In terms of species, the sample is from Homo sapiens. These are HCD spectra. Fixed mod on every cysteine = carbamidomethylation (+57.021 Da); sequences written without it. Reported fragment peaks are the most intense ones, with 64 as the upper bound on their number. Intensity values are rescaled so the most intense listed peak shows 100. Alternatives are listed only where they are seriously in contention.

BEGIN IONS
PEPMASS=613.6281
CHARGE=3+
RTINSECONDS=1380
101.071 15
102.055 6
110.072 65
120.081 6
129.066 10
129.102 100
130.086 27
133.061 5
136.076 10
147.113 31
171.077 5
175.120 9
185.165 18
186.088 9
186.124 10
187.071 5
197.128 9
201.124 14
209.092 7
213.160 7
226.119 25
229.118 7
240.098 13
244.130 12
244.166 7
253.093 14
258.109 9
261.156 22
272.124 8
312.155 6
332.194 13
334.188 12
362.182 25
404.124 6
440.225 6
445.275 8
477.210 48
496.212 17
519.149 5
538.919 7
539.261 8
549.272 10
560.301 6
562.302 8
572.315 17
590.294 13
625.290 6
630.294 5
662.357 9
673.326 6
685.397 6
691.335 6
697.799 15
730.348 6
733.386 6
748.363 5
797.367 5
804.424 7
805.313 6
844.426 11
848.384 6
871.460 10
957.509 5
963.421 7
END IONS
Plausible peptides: {"(-17.03)-QIHDITGKDCQDIANK": "99%"}
Modified residues: cyclisation to pyroglutamate on the N-terminus
Elemental formula: C76H123N23O28S
Protein match: Fibrinogen gamma chain (FGG, P02679)
Protein positions: 170-185
Species: Homo sapiens
Order taken from the database: Q1-I2, C10-Q11
Peak labels:
ion	m/z
y1	147.113
y2	261.156
y3	332.194
y4	445.275
y5	560.301
y7	848.384
y8	963.421
y11 2+	625.290
y14 3+	538.919
b3	362.182
b4	477.210
b5	590.294
b6	691.335
b7	748.363
b12 2+	697.799
y1-H2O	129.102
y1-NH3	130.086
y2-NH3	244.130
b6-H2O	673.326
b7-H2O	730.348
a2	197.128
a3	334.188
a5	562.302
int AN	186.088
int GK	186.124
int DI-CO	201.124
int DI	229.118
int HD	253.093
int DCQ	404.124
int DCQD	519.149
immonium Q	101.071
immonium H	110.072